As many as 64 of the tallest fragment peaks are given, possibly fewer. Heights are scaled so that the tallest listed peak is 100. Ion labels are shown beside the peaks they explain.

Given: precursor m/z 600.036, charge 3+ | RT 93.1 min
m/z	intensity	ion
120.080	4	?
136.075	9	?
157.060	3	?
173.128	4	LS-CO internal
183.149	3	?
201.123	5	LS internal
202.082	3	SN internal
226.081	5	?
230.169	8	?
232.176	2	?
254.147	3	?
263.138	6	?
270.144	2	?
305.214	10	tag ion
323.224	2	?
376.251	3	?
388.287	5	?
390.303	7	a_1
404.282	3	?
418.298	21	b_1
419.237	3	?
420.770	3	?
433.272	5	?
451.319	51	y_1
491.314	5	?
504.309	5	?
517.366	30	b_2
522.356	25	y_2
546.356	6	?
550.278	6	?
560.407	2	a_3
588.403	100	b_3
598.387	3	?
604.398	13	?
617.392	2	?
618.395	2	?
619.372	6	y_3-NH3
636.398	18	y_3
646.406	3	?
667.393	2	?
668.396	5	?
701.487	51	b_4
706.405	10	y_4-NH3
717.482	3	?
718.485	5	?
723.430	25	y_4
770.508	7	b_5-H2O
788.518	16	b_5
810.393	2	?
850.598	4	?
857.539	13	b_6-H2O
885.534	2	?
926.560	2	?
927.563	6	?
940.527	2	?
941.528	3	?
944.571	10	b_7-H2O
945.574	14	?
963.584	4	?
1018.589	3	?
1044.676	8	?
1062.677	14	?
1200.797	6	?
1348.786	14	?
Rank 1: [TMTpro]-IVALSSSLSNAK[TMTpro] (0.99)
PTMs: a TMTpro tag on the N-terminus and a TMTpro tag on K12
Elemental formula: C67[13C]14H142N16[15N]4O24
Taxon: Mus musculus
Stretches of unproven order: S6-L8

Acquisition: The sample was prepared from Mus musculus. Recorded for this sample: material: chondrocytes; extract: total protein (unenriched); fraction: 11. The proteins had been digested by trypsin. For these measurements the instrument was Orbitrap Fusion Lumos.